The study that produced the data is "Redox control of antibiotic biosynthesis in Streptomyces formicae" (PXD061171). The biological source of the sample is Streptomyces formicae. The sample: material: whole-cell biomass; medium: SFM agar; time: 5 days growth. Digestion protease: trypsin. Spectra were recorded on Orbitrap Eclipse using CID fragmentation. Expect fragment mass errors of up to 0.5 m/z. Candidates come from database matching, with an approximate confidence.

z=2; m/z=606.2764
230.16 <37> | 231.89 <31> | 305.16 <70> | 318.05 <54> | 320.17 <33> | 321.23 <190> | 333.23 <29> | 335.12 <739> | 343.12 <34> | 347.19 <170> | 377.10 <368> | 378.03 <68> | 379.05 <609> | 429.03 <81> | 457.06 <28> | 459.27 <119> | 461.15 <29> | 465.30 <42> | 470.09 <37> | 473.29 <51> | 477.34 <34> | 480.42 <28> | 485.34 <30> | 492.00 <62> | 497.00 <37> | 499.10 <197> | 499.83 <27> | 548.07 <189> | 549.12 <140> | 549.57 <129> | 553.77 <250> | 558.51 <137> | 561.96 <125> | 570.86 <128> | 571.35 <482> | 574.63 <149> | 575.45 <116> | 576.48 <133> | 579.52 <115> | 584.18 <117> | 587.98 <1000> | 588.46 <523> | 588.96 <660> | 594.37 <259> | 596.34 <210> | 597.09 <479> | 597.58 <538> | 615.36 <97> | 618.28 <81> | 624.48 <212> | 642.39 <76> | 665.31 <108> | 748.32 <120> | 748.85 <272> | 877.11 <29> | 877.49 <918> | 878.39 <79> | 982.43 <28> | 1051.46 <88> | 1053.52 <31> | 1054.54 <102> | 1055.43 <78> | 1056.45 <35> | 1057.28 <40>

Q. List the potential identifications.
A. [+304.2071]-C[+57.0215]EAPDC[+57.0215]R (85%)

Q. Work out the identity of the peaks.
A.
- 877.49: b5
- 335.12: y2
- 597.58: precursor-H2O²⁺
- 594.37: b2
- 576.48: b2-H2O
- 665.31: b3
- 618.28: y5
- 878.39: b5 isotope
- 465.30: b1

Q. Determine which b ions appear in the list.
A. b1, b2, b3 and b5.

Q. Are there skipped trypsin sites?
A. No.

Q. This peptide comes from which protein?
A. Zinc finger CGNR domain-containing protein (KY5_1325, A0A291Q4A0), residues 141 to 147.

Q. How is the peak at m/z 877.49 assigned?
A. The signal at m/z 877.49 is annotated b5: the first 5 residues (CEAPD), charge 1+.